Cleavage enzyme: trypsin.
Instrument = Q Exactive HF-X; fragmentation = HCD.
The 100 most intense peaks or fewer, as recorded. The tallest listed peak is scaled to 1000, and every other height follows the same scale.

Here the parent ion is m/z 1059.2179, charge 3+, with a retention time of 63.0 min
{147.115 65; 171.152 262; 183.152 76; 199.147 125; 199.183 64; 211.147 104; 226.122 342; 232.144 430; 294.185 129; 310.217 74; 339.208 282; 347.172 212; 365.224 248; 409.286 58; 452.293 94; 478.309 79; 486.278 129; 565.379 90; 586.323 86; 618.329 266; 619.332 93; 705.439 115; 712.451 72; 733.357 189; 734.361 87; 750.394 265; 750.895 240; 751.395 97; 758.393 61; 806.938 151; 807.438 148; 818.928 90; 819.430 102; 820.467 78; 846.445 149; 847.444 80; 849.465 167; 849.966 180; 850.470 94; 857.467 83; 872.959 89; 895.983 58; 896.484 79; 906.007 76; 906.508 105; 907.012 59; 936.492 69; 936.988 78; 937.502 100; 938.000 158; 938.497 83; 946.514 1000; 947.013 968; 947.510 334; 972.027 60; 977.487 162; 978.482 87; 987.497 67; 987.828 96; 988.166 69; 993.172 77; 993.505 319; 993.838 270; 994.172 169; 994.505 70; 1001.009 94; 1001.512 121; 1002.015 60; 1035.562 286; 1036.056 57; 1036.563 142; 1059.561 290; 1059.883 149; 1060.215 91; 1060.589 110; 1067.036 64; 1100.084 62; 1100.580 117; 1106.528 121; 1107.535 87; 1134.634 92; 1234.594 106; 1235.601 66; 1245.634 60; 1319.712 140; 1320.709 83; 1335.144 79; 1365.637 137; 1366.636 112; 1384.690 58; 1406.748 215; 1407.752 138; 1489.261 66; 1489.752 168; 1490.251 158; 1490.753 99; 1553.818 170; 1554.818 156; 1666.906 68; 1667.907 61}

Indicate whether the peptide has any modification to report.
Yes, record deamidation on N26.

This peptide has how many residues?
Number of residues: 28.

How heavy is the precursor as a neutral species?
Multiplying (m/z − 1.00728) by 3 gives a neutral mass of 3174.632 Da.

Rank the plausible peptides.
VVPIVHNRPIEDVNDIMQEMIDGTIN(+0.98)GR (prob. 0.99)

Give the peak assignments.
y2 +GR at 232.144 | y3 +N(+0.98) at 347.172 | y6 +GTI at 618.329 | y7 +D at 733.357 | y8 +I at 846.445 | y9 +M at 977.487 | y10 +E at 1106.528 | y11 +Q at 1234.594 | y12 +M at 1365.637 | y26++ at 1489.261 | y26+++ at 993.172 | b2 +VV at 199.147 | b4 +PI at 409.286 | b15++ at 849.465 | b16++ +I at 906.007 | b18++ +MQ at 1035.562 | b19++ +E at 1100.084 | a2 at 171.152 | internal VPI at 310.217 | y6 isotope at 619.332 | y7 isotope at 734.361 | y8 isotope at 847.444 | b15++ isotope at 849.966 | b15++ 2nd isotope at 850.470 | b16++ isotope at 906.508 | b16++ 2nd isotope at 907.012 | y9 isotope at 978.482 | b18++ isotope at 1036.056 | b19++ isotope at 1100.580 | y10 isotope at 1107.535 | y11 isotope at 1235.601 | y12 isotope at 1366.636 | y26++ isotope at 1489.752 | y26++ 2nd isotope at 1490.251 | y26++ 3rd isotope at 1490.753